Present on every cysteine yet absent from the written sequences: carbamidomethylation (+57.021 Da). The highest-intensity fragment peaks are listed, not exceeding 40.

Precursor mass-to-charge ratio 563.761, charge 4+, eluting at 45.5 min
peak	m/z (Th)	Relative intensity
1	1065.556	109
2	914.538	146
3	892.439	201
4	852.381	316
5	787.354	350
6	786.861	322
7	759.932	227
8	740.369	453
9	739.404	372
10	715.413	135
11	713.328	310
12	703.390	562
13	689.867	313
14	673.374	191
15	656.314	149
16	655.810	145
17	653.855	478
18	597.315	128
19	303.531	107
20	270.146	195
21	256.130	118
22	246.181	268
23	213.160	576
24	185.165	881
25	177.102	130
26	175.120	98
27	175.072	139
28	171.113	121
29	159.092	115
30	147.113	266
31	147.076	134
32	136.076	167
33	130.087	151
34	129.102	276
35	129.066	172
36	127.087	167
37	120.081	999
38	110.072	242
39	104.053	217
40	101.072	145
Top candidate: AGFSSVMFDGSHHPYEENIK
Match confidence: high, 90%
PTMs: none
Calculated mass: 2251.0004 Da
Share of listed intensity explained: 39%
Bond coverage: 7 of 19
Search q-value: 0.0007
Observed mass: 2251.015 Da
Annotated peaks: y1 +K at 147.113 | y7 at 892.439 | y11(2+) at 655.810 | y12(2+) +D at 713.328 | y13(2+) +F at 786.861 | y14(2+) +M at 852.381 | b2 +AG at 129.066 | y1-H2O at 129.102 | y1-NH3 at 130.087 | a2 at 101.072 | imm M at 104.053 | imm H at 110.072 | imm F at 120.081 | imm Y at 136.076 | y11(2+) 13C at 656.314

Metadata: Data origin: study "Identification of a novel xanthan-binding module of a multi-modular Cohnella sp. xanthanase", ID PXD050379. The sample comes from Cohnella sp. Sample details: strain: 56 VKM B-36720; genome: JAZDQE000000000; material: culture supernatant (secretome); extract: in-gel tryptic digest. Digestion enzyme: trypsin. For these measurements the instrument was Q Exactive HF and fragmentation was done by HCD.